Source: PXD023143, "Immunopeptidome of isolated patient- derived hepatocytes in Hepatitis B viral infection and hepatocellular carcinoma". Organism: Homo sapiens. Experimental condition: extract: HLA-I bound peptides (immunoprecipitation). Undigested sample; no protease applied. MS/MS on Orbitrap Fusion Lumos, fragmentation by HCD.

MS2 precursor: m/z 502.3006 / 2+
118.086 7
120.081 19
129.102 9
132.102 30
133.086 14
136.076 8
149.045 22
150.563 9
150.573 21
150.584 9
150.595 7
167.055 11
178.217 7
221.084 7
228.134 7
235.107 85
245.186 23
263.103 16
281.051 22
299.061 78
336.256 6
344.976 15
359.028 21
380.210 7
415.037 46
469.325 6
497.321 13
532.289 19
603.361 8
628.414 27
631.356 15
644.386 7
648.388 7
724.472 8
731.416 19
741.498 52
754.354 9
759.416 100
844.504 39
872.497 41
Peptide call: DFIRVQLI (0.99)
Modifications: none; Chemical formula: C47H78N12O12; Monoisotopic mass: 1002.5862 Da; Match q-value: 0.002; Protein's organism: Homo sapiens
Ion assignments: y1 132.102; y2 245.186; y5 628.414; y6 741.498; b2 263.103; b4 532.289; b5 631.356; b6 759.416; b6^2 380.210; b7 872.497; y6-17 724.472; a2 235.107; a5 603.361; a6 731.416; a7 844.504; int. VQ 228.134; int. IRVQ 497.321; immonium F 120.081